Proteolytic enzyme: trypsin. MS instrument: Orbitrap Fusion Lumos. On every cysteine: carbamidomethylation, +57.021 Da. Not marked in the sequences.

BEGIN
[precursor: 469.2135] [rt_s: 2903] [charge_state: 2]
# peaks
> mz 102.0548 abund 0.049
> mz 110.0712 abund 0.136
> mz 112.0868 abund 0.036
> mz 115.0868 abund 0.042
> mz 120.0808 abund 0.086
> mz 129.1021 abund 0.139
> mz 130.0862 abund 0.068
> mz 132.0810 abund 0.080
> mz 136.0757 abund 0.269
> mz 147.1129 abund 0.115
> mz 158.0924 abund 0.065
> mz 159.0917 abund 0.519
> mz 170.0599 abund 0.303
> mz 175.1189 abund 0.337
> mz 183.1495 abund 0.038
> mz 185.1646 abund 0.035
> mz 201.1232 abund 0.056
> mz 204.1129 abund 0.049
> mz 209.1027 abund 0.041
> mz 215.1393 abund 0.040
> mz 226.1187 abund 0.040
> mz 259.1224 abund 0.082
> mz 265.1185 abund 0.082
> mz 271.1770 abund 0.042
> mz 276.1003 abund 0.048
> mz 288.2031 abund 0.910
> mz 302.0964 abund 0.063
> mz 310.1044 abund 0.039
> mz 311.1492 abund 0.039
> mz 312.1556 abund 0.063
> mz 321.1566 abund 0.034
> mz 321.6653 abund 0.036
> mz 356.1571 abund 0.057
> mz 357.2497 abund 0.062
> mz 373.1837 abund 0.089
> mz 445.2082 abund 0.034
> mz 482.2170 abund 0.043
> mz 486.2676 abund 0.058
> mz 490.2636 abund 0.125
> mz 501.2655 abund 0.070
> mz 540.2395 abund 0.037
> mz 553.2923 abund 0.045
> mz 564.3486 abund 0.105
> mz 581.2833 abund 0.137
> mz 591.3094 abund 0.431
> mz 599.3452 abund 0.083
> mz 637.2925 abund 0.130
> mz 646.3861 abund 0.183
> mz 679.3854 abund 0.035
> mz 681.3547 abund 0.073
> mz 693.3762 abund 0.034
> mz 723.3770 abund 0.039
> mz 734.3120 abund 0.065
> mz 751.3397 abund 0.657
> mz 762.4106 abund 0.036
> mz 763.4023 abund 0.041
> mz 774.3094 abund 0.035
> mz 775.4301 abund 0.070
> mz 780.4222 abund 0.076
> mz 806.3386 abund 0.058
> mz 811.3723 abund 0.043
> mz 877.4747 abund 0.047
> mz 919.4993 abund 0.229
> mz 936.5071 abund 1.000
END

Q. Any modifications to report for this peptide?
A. No, none.

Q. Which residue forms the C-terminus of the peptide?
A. R, arginine.

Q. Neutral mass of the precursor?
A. With 1.00728 as the proton mass, (m/z − 1.00728) × 2 = 936.412 Da.

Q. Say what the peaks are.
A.
m/z 288.2031: y2
m/z 751.3397: y6
m/z 159.0917: imm(W)
m/z 591.3094: y5
m/z 175.1189: y1
m/z 490.2636: y4
m/z 158.0924: y1-NH3
m/z 734.3120: y6-NH3
m/z 271.1770: y2-NH3
m/z 112.0868: imm(R-NH3)

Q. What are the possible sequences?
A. WCTSDIR, confident

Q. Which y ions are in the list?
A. y1, y2, y4, y5 and y6.

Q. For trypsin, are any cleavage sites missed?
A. No, none.

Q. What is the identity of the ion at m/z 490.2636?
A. m/z 490.2636 is identified as y4, representing the last 4 residues (SDIR), charge 1+.

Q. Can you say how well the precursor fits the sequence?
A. The theoretical value, m/z 469.2135, yields a relative error of +0.1 ppm.